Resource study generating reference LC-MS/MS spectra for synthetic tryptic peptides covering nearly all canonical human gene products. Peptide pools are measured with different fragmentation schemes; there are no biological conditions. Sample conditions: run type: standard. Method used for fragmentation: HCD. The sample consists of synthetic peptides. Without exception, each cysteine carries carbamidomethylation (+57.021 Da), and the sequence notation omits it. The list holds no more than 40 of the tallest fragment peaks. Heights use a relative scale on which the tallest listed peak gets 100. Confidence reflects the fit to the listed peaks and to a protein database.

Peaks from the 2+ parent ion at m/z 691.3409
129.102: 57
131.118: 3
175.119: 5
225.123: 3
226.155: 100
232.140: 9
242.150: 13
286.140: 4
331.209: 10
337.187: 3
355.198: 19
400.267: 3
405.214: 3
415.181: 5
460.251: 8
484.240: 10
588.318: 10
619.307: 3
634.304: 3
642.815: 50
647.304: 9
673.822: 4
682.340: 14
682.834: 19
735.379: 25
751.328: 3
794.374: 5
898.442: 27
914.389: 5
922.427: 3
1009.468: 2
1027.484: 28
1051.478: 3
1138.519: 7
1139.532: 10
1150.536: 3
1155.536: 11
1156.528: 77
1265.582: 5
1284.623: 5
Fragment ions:
175.119: y1 +R
232.140: y2 +G
331.209: y3 +V
460.251: y4 +E
735.379: y6 +FQ
898.442: y7 +Y
1027.484: y8 +E
1156.528: y9 +E
1284.623: y10 +K
642.815: y10^2
226.155: b2 +PK
355.198: b3 +E
484.240: b4 +E
647.304: b5 +Y
794.374: b6 +F
922.427: b7 +Q
1051.478: b8 +E
1150.536: b9 +V
1009.468: y8-H2O
1138.519: y9-H2O
634.304: y10-NH3^2
337.187: b3-H2O
619.307: a5
682.340: p-H2O^2
682.834: p-NH3^2
286.140: EVG internal
Proposed peptide: PKEEYFQEVGR
How sure: almost certain
Modified residues: none | Chemical formula: C62H92N16O20 | Theoretical neutral mass: 1380.6674 Da | Order not shown by the fragments: none